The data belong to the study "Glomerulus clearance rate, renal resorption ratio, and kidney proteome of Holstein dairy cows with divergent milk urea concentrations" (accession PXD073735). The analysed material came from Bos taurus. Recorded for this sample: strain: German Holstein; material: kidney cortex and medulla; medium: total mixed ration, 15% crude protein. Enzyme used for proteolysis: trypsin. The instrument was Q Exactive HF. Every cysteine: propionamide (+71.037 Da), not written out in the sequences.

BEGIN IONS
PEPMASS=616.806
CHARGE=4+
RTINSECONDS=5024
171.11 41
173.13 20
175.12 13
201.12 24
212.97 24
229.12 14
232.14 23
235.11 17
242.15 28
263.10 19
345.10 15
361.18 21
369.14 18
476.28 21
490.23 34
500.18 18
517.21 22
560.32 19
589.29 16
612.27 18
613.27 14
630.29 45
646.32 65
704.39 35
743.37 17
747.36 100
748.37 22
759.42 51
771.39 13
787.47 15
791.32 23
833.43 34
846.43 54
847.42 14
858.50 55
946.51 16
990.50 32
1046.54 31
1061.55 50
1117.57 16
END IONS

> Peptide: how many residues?
23 residues in total.

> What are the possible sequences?
  QAADMILLDDNFASIVTGVEEGR: almost certain, 99%

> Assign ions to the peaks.
175.12 = y1 | 232.14 = y2 | 361.18 = y3 | 490.23 = y4 | 589.29 = y5 | 646.32 = y6 | 747.36 = y7 | 846.43 = y8 | 1046.54 = y10 | 1117.57 = y11 | 517.21 = b5 | 630.29 = b6 | 743.37 = b7 | 369.14 = b4-NH3 | 500.18 = b5-NH3 | 612.27 = b6-H2O | 613.27 = b6-NH3 | 173.13 = int SI-CO | 201.12 = int SI | 229.12 = int LD | 345.10 = int DDN

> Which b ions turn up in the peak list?
b5, b6 and b7.

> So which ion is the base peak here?
The ion y7 accounts for m/z 747.36: the last 7 residues (TGVEEGR), charge 1+.

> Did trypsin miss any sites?
No, none.